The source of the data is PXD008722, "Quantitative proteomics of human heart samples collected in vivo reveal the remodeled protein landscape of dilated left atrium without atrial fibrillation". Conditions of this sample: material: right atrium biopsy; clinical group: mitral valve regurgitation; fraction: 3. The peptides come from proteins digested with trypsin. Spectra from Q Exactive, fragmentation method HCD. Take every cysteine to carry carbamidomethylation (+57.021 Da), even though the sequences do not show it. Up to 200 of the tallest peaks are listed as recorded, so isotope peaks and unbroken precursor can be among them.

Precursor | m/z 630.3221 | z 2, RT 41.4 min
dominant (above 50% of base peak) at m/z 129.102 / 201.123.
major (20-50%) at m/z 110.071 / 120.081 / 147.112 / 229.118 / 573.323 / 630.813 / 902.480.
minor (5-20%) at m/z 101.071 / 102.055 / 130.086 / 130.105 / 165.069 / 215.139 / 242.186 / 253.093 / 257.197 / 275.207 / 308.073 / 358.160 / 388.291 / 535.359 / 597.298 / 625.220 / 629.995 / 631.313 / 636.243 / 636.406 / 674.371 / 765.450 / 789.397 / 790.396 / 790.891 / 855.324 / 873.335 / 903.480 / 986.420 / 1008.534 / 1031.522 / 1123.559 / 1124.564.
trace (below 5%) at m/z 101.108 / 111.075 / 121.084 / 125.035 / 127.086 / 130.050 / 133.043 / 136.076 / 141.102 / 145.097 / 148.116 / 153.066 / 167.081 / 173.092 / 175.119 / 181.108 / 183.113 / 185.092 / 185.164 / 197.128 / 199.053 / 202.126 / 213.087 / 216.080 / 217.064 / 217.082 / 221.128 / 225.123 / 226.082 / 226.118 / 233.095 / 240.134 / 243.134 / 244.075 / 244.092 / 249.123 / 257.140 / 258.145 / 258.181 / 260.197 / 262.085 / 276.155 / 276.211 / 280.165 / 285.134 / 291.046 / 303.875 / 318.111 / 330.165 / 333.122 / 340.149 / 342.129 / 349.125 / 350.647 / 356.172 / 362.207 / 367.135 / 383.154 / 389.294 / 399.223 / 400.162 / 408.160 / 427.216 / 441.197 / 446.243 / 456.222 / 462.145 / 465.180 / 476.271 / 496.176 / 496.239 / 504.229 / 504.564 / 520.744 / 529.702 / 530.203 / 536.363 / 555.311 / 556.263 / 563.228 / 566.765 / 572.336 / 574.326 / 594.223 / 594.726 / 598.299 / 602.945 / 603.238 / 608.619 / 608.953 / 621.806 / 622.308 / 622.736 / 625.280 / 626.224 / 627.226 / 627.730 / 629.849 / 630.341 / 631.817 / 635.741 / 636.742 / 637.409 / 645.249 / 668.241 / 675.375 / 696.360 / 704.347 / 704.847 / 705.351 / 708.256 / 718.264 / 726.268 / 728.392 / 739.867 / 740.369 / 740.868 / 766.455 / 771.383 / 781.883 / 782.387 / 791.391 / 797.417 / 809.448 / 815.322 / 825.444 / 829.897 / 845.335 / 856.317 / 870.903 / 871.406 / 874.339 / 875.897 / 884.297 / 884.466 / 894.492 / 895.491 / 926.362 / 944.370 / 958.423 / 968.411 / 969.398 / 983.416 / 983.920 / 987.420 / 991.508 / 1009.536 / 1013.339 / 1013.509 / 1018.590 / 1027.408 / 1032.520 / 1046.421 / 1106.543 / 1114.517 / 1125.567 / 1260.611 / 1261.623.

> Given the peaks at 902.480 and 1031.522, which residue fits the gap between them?
With a residue mass of 129.043, glutamate (E) matches the gap of 129.042.

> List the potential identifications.
DLELDTPSIEK
Estimated probability: 99%

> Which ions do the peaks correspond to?
| m/z | ion |
|---|---|
| 101.108 | imm(K) |
| 102.055 | imm(E) |
| 129.102 | y1-H2O |
| 130.086 | y1-NH3 |
| 130.105 | y1-H2O isotope |
| 147.112 | y1 |
| 148.116 | y1 isotope |
| 201.123 | a2 |
| 202.126 | a2 isotope |
| 229.118 | b2 |
| 258.145 | y2-H2O |
| 276.155 | y2 |
| 330.165 | a3 |
| 340.149 | b3-H2O |
| 358.160 | b3 |
| 399.223 | internal TPSI |
| 427.216 | internal LDTP |
| 476.271 | y4 |
| 555.311 | y5-H2O |
| 573.323 | y5 |
| 574.326 | y5 isotope |
| 621.806 | prec-NH3++ |
| 622.308 | prec-NH3++ isotope |
| 674.371 | y6 |
| 675.375 | y6 isotope |
| 771.383 | y7-H2O |
| 789.397 | y7 |
| 790.396 | y7 isotope |
| 884.466 | y8-H2O |
| 902.480 | y8 |
| 903.480 | y8 isotope |
| 1013.509 | y9-H2O |
| 1031.522 | y9 |
| 1032.520 | y9 isotope |

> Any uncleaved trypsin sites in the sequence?
Zero missed sites.

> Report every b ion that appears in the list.
b2 and b3.